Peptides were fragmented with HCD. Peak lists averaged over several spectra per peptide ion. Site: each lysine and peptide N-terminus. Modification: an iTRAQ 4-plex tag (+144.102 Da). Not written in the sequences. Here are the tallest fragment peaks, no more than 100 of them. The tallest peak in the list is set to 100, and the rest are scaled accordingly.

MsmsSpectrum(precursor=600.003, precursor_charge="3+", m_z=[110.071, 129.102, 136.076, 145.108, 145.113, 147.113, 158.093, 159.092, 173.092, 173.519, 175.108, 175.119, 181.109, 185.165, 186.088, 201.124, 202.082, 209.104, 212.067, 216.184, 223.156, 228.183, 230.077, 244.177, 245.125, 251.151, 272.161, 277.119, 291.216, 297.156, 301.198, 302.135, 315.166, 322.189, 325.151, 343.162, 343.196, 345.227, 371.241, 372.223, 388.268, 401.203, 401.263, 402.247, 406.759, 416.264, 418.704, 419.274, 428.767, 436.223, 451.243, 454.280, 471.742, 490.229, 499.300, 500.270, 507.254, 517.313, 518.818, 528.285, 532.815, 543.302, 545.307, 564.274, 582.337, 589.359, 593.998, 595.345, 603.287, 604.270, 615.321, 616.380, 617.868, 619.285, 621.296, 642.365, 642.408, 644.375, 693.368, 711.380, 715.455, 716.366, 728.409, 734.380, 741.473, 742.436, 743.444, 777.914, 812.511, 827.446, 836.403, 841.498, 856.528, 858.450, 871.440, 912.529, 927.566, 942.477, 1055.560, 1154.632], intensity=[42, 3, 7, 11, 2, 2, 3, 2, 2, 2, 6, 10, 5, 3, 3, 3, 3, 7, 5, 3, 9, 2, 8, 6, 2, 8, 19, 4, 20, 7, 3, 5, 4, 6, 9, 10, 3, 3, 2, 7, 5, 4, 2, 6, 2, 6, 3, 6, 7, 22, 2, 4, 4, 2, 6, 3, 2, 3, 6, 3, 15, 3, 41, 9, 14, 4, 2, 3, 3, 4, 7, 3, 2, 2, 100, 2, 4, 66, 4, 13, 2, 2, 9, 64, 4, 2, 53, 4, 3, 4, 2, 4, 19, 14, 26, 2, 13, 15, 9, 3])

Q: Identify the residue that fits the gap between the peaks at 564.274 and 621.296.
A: Peak-to-peak difference 57.022; matches glycine (G), residue mass 57.021.

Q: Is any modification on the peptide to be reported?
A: No reportable modification.

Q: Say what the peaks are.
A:
175.12,y1
507.25,y5
564.27,y6
621.30,y7
734.38,y8
871.44,y9
436.22,y9²⁺
942.48,y10
471.74,y10²⁺
1055.56,y11
528.29,y11²⁺
1154.63,y12
777.91,y16²⁺
244.18,b1
345.23,b2
416.26,b3
545.31,b4
644.38,b5
743.44,b6
856.53,b7
927.57,b8
532.82,b9²⁺
589.36,b10²⁺
617.87,b11²⁺
158.09,y1-NH3
245.13,y2-NH3
490.23,y5-NH3
603.29,y7-H2O
604.27,y7-NH3
716.37,y8-H2O
216.18,a1
388.27,a3
517.31,a4
616.38,a5
715.46,a6
594.00,p-H2O³⁺
173.09,internal TA
181.11,internal AH-CO
202.08,internal GGS
209.10,internal AH
223.16,internal HL-CO
251.15,internal HL
302.14,internal TAE
322.19,internal LAH
401.20,internal TAEV
110.07,H immonium
145.11,whole tag

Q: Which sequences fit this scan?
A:
- VTAEVVLAHLGGGSTSR - 99%